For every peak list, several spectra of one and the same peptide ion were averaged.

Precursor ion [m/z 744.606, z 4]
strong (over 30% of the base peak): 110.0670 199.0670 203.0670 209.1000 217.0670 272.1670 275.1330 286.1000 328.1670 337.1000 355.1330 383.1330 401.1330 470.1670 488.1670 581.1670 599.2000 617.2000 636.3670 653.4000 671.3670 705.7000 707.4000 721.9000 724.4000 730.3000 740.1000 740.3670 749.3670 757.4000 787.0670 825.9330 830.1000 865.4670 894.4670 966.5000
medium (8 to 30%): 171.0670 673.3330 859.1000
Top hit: Q[Gln->pyro-Glu]SSDSELMAQQHHATSTGLTSAAGPARPR
Confidence: confident
PTMs: cyclisation to pyroglutamate on Q1 | Chemical formula: C121H195N41O45S | Theoretical neutral mass: 2974.3951 Da | Matched intensity: 86% | Cleavages seen: 15 of 28 | Protein: SH3 and multiple ankyrin repeat domains protein 3 (Shank3, Q9JLU4) | Organism: Rattus norvegicus
Identified fragments:
  199.0670 b2
  203.0670 int. SD
  209.1000 int. HA
  272.1670 y2
  286.1000 b3
  328.1670 int. AQQ
  383.1330 b4-H2O
  401.1330 b4
  470.1670 b5-H2O
  488.1670 b5
  599.2000 b6-H2O
  617.2000 b6
  636.3670 y6-NH3
  653.4000 y6
  671.3670 y14++
  673.3330 y26++++
  705.7000 y21+++
  707.4000 y7-NH3
  721.9000 y15++
  724.4000 y7
  730.3000 b7
  740.1000 parent-H2O++++
  740.3670 parent-NH3++++
  749.3670 y22+++
  757.4000 y16++
  787.0670 y23+++
  825.9330 y17++
  830.1000 y24+++
  859.1000 y25+++
  865.4670 y9-NH3
  894.4670 y18++
  966.5000 y10-NH3

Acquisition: Sample: Rattus norvegicus. Which fragmentation method? CID.